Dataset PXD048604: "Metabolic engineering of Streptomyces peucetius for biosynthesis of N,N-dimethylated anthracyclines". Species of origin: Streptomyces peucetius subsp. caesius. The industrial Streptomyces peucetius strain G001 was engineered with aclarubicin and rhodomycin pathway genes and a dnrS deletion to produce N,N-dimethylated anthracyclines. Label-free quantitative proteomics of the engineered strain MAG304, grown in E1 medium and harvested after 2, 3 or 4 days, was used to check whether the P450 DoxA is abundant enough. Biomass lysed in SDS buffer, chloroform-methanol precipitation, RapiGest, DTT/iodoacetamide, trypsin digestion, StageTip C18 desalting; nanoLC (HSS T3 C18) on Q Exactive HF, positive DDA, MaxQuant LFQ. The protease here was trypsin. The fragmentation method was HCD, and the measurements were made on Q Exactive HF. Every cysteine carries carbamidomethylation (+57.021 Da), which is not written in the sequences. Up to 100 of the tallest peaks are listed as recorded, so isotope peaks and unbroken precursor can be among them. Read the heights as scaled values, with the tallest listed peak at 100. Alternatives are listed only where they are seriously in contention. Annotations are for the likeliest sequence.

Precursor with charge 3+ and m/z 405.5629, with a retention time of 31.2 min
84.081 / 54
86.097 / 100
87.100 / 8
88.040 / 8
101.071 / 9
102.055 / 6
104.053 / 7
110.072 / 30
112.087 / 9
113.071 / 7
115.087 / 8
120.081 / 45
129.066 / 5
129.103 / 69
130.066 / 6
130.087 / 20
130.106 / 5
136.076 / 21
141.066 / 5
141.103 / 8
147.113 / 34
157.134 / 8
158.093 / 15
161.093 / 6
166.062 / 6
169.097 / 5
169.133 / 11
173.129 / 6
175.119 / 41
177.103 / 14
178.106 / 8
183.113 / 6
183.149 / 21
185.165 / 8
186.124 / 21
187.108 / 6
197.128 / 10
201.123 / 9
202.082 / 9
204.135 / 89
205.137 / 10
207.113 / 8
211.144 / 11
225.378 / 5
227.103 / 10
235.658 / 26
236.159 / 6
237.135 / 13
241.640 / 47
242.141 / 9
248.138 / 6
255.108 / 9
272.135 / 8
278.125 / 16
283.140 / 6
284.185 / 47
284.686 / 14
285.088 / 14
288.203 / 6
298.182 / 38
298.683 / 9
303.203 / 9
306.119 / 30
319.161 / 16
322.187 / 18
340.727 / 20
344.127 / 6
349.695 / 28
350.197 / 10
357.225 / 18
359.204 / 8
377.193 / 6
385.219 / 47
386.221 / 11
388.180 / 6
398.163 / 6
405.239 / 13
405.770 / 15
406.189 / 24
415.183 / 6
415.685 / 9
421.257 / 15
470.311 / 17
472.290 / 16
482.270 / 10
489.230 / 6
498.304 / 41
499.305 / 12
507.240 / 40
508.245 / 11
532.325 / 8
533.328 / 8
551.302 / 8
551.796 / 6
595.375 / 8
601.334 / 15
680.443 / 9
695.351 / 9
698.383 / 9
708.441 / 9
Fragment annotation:
84.081 immonium K-NH3
86.097 immonium L/I
87.100 immonium L/I 13C
88.040 immonium D
112.087 immonium R-NH3
129.103 y1-H2O
130.087 y1-NH3
130.106 y1-H2O 13C
147.113 y1
186.124 y2-H2O
187.108 y2-NH3
201.123 a2
204.135 y2
205.137 y2 13C
298.182 b5(2+)
298.683 b5(2+) 13C
319.161 y3
357.225 a3
385.219 b3
386.221 b3 13C
388.180 y4-H2O
470.311 a4
482.270 int(DRIP)
489.230 y5-H2O
498.304 b4
499.305 b4 13C
507.240 y5
508.245 y5 13C
551.302 y10(2+)
680.443 a6
708.441 b6
Interpretation: LDRIPLTSN(+0.98)GK
Confidence: 99%
Modifications: deamidation on N9
Formula: C52H91N15O18
Calculated monoisotopic mass: 1213.6667 Da
Intensity explained: 46%
Bonds covered: 8 of 10
Measured neutral mass: 1213.667 Da